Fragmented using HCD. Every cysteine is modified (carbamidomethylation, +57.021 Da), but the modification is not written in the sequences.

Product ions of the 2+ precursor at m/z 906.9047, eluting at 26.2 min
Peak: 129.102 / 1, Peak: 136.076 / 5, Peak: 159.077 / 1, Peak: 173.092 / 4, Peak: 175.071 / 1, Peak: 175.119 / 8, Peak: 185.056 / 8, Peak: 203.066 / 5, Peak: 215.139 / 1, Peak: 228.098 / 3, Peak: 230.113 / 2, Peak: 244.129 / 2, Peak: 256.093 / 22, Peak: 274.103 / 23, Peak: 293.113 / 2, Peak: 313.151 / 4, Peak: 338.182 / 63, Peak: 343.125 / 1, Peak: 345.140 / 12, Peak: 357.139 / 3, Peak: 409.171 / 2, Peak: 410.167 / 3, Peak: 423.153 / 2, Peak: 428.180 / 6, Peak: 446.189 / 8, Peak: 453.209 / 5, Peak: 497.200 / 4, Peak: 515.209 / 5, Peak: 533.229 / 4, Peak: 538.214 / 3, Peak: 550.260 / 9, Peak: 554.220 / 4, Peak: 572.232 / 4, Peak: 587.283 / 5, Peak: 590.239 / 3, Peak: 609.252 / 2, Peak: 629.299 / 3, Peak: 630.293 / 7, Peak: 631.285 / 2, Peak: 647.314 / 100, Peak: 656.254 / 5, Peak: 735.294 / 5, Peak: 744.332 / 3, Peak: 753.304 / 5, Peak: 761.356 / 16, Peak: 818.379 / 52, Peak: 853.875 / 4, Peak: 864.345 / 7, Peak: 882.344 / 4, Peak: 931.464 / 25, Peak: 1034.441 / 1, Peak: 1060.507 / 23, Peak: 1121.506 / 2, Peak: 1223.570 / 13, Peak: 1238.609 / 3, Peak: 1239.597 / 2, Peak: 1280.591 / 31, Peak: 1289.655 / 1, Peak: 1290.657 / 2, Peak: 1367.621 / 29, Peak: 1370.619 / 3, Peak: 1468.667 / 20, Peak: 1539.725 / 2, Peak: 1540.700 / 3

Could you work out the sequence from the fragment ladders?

The uncharged mass of the precursor at m/z 906.9047 (2+) is 1811.795 Da.

y series, C-terminal residue first, counted from water plus a proton (19.018):
y1 175.119: +156.101 = R
y2 338.182: +163.063 = Y
y3 453.209: +115.027 = D
y4 550.260: +97.051 = P
y5 647.314: +97.054 = P
y6 761.356: +114.042 = N
y7 818.379: +57.023 = G
y8 931.464: +113.085 = L/I
y9 1060.507: +129.043 = E
y10 1223.570: +163.063 = Y
y11 1280.591: +57.021 = G
y12 1367.621: +87.030 = S
y13 1468.667: +101.046 = T
End of the y ladder to MH+: 344.14 = a stretch that the mass alone does not identify

b fragments, read from the N-terminus, starting with one proton (1.007):
b2 203.066: +202.059 = possibly A + M, or D + S
b3 274.103: +71.037 = A
b4 345.140: +71.037 = A
b5 446.189: +101.049 = T
b7 590.239: +144.050 = possibly G + S
b8 753.304: +163.065 = Y
b9 882.344: +129.040 = E

So far the sequence reads <202.059>AATSGYELGNPPDYR, with masses in place of the unread parts. I and L are not distinguished.

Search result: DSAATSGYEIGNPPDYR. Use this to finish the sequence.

202.059: DS, 202.059 by calculation
Calculated mass 1811.796 Da; observed 1811.795 Da.

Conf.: firm
Identified fragments:
175.119 → y1
338.182 → y2
453.209 → y3
550.260 → y4
647.314 → y5
761.356 → y6
818.379 → y7
931.464 → y8
1060.507 → y9
1223.570 → y10
1280.591 → y11
1367.621 → y12
1468.667 → y13
203.066 → b2
274.103 → b3
345.140 → b4
446.189 → b5
590.239 → b7
753.304 → b8
882.344 → b9
629.299 → y5-H2O
630.293 → y5-NH3
744.332 → y6-NH3
185.056 → b2-H2O
256.093 → b3-H2O
428.180 → b5-H2O
515.209 → b6-H2O
572.232 → b7-H2O
735.294 → b8-H2O
1034.441 → b11-H2O
175.071 → a2
159.077 → internal SA
173.092 → internal AT
230.113 → internal SAA
244.129 → internal AAT
293.113 → internal YE
409.171 → internal TSGY
136.076 → imm Y